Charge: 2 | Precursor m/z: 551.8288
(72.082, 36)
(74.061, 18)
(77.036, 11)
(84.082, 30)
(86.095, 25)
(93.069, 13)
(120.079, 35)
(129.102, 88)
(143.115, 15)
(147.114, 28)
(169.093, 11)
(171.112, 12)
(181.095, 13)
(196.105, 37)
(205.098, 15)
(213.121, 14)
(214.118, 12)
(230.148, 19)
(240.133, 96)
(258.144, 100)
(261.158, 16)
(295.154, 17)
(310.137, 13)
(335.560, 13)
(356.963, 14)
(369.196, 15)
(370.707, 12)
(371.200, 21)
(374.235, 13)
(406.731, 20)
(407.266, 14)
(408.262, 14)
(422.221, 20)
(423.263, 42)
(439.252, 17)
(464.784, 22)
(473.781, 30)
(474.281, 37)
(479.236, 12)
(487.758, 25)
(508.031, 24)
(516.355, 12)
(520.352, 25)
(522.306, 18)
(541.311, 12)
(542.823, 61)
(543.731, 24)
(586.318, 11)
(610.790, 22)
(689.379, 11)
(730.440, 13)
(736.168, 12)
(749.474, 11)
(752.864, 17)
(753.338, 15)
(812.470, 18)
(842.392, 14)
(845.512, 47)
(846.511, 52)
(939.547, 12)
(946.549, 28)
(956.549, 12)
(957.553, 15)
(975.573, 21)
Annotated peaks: 147.114 is y1; 407.266 is y3; 520.352 is y4; 845.512 is y7; 423.263 is y7++; 946.549 is y8; 473.781 is y8++; 258.144 is b2; 956.549 is b8; 730.440 is y6-H2O; 464.784 is y8-H2O++; 240.133 is b2-H2O; 129.102 is a1; 230.148 is a2; 542.823 is precursor-H2O++; 261.158 is IF internal; 439.252 is PEVI internal; 72.082 is imm V; 74.061 is imm T; 84.082 is imm K-NH3; 86.095 is imm L/I; 120.079 is imm F
Shortlist:
1. K[Formyl]TPEVIFLK 0.65
2. [Formyl]-KTPEVIFLK 0.20
3. another sequence or form 0.15
The site of the modification is ambiguous.
From protein: Thioredoxin H-type 1 (L484_021898, W9S3Z3) | Position in protein: 114-122

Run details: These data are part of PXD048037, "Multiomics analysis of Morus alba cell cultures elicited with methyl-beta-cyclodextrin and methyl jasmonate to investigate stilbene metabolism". organism=Morus alba. Recorded for this sample: material: suspension culture cells; extract: total protein, phenol extraction, tryptic digest; time: 72 h. Protein cleavage by trypsin. Acquired on 6550 iFunnel Q-TOF LC/MS with CID.